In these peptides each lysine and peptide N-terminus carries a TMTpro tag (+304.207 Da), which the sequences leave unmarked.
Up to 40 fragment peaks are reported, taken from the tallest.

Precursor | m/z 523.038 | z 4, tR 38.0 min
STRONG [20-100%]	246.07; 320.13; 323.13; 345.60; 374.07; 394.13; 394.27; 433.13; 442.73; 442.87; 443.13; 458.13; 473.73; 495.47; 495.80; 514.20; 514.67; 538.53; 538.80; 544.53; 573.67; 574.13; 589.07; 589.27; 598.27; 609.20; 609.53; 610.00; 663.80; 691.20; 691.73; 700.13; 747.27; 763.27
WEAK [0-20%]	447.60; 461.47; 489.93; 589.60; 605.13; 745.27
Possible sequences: {"QQEGFKGTFPDAR": "firm"}
PTMs: only the fixed ones | Chemical formula: C81[13C]14H147N21[15N]4O27 | Monoisotopic mass: 2088.1249 Da | Intensity explained: 16% | Cleavages seen: 7 of 12 | Protein match: Non-POU domain-containing octamer-binding protein (NONO, Q15233) | Position in protein: 366-378 | Protein's organism: Homo sapiens | Measured neutral mass: 2088.123 Da | Residues whose order the peaks leave open: Q2-G4, G7-T8, P10-D11, A12-R13
Fragment matches:
- 246.07: y2
- 433.13: b1
- 458.13: y4
- 598.27: y8++
- 605.13: y5
- 663.80: b6++
- 747.27: b4
- 763.27: y7

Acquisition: Source species: Homo sapiens. Sample details: material: pluripotent stem cell chromatin; extract: anti-PCGF3+5 chromatin immunoprecipitation (RIME). The protein sample was treated with trypsin for digestion. Fragmentation by CID; spectra measured on Orbitrap Fusion Lumos. Low-resolution MS/MS; allow 0.5 m/z on fragment masses.